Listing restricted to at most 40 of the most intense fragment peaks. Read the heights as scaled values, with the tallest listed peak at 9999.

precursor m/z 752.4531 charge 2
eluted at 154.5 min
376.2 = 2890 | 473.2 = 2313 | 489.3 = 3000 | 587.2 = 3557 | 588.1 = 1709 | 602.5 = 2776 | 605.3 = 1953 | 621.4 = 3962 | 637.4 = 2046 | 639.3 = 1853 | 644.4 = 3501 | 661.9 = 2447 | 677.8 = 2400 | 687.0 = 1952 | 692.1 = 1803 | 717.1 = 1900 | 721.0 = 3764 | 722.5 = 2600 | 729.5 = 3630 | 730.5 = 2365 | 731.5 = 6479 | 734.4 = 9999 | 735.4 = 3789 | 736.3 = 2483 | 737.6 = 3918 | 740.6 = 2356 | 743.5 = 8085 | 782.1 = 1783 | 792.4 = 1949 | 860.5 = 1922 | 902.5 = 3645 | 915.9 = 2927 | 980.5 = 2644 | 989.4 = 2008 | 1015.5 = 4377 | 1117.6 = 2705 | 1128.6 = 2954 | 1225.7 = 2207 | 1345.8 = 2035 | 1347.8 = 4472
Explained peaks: 376.2 (y1), 489.3 (y2), 602.5 (y3), 731.5 (y4), 860.5 (y5), 989.4 (y6), 644.4 (b4), 902.5 (b6), 1015.5 (b7), 1128.6 (b8), 743.5 (parent-H2O^2)
Proposed sequence: (+229.16)-ATIEEELIK(+229.16)
Probability correct: 0.99
Runners-up: n/a
PTMs: a TMT 6/10/11-plex tag on the N-terminus and a TMT 6/10/11-plex tag on K9
Explained intensity: 33%
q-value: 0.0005
Neutral mass: 1502.892 Da
Termini: one end was not made by the enzyme
Stretches of unproven order: A1-I3

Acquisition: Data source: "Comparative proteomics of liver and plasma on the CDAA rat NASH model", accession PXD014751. organism=Rattus norvegicus. Sample details: strain: Han Wistar (RjHan:WI); time: 12 weeks on diet; diet: CDAA and CSAA animals mixed in one TMT plex. The proteins were cleaved with trypsin. Fragmentation was carried out by CID, with Orbitrap Fusion Lumos as the instrument. Fragment masses are of low resolution, good to about 0.5 m/z.